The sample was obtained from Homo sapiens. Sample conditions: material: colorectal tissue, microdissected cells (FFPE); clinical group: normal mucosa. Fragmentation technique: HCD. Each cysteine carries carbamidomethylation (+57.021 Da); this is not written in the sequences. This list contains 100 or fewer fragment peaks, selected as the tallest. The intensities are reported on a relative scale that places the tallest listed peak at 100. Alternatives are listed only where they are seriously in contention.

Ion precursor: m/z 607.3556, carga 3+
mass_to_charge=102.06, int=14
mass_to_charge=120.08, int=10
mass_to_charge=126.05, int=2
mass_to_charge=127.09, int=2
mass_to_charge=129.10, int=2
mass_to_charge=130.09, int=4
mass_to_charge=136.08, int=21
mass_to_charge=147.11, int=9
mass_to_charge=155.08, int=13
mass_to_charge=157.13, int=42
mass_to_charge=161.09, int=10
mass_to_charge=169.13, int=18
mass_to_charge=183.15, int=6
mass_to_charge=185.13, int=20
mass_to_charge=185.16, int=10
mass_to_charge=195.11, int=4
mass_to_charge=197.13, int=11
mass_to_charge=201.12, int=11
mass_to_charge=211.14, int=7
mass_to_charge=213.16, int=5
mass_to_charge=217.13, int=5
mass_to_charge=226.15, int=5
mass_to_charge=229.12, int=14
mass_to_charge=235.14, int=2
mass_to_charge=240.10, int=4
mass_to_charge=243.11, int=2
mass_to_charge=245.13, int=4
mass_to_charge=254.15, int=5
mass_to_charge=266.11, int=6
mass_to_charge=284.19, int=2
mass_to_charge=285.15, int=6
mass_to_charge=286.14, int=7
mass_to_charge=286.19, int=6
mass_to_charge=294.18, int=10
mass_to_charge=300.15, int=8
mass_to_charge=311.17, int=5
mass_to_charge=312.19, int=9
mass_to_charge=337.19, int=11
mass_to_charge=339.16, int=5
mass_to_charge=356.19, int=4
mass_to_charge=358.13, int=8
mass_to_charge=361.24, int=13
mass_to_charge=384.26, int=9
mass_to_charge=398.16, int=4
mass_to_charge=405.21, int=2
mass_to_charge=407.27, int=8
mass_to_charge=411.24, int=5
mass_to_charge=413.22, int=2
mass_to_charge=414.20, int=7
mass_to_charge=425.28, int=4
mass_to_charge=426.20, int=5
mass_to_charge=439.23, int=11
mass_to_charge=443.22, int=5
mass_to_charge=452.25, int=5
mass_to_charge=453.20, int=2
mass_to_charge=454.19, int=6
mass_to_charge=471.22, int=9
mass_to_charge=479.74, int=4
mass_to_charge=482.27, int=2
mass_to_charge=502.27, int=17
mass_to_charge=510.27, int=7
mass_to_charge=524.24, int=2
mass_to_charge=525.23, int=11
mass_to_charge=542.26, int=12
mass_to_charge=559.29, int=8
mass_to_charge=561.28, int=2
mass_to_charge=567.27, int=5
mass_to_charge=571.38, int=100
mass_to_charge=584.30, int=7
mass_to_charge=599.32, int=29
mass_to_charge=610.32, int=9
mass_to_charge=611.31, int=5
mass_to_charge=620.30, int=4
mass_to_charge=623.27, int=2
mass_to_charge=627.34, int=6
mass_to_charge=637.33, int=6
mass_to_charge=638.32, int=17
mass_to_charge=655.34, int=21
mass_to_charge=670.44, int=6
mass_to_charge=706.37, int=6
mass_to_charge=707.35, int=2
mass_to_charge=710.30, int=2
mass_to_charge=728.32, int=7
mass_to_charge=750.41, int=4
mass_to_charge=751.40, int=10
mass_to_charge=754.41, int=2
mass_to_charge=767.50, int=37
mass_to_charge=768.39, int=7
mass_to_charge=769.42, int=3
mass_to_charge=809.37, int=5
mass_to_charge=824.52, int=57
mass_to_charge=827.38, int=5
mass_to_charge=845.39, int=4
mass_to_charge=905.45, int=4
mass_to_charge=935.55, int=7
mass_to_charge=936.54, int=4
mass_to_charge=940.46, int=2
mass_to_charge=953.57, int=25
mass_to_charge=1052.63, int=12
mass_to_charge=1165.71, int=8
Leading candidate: ALDANGIIVEGPVPITIK (prob. 0.99)
Mods: none | Calculated mass: 1819.0455 Da | Explained intensity: 68% | Backbone bonds with an ion: 12 of 17 | From protein: Cadherin-17 (CDH17, Q12864) | Residues: 98-115 | Species: Homo sapiens | Measured neutral mass: 1819.045 Da | Order not shown by the fragments: A1-L2, A4-G6, P14-I15, T16-I17
Fragment annotation:
* 102.06 = Imm-E
* 127.09 = int. GP-CO
* 129.10 = y1-H2O
* 130.09 = y1-NH3
* 147.11 = y1
* 155.08 = int. GP
* 157.13 = a2
* 169.13 = int. PV-CO
* 183.15 = int. PI-CO
* 185.13 = b2
* 185.16 = int. IV-CO
* 197.13 = int. PV
* 201.12 = int. LD-CO
* 211.14 = int. PI
* 213.16 = int. IV
* 229.12 = int. LD
* 243.11 = int. ANG
* 254.15 = int. GPV
* 284.19 = int. GII
* 285.15 = int. NGI
* 286.14 = int. VEG
* 286.19 = y5^2+
* 294.18 = int. PVP
* 300.15 = b3
* 312.19 = int. PIT
* 356.19 = int. ANGI
* 358.13 = int. DANG
* 361.24 = y3
* 384.26 = y7^2+
* 407.27 = int. PVPI
* 414.20 = int. LDAN
* 425.28 = int. PITI
* 524.24 = b6-H2O
* 525.23 = b6-NH3
* 542.26 = b6
* 571.38 = y5
* 627.34 = a7
* 637.33 = b7-H2O
* 638.32 = b7-NH3
* 655.34 = b7
* 670.44 = y6
* 750.41 = b8-H2O
* 751.40 = b8-NH3
* 767.50 = y7
* 824.52 = y8
* 935.55 = y9-H2O
* 936.54 = y9-NH3
* 953.57 = y9
* 1052.63 = y10
* 1165.71 = y11